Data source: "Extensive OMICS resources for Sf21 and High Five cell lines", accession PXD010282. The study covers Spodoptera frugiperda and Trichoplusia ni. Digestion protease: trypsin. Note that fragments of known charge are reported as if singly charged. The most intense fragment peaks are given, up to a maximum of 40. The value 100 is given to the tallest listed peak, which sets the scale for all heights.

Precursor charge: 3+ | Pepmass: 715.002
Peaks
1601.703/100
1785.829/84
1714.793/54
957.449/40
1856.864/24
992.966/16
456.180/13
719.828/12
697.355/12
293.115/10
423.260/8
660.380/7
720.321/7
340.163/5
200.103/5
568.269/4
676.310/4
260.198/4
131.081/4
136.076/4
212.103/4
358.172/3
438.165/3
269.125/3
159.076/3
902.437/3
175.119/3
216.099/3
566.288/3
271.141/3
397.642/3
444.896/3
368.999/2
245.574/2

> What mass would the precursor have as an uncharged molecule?
Neutral mass: 2141.984 Da; formula: (m/z − 1.00728) × 3.

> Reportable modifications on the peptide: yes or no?
Negative.

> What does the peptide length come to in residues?
21 amino acid residues.

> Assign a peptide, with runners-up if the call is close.
ASAGAAIYSSESEGSDVETRR
Probability: 99%

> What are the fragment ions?
131.081	a2
136.076	imm. Y
159.076	b2
175.119	y1
200.103	int AGA
212.103	b3-H2O
216.099	int SAG
269.125	b4-H2O
271.141	int AGAA
340.163	b5-H2O
358.172	b5
568.269	y10++
660.380	y5
676.310	y12++
719.828	y13++
902.437	y8-NH3
957.449	y18++
992.966	y19++
1601.703	y14
1714.793	y15
1785.829	y16
1856.864	y17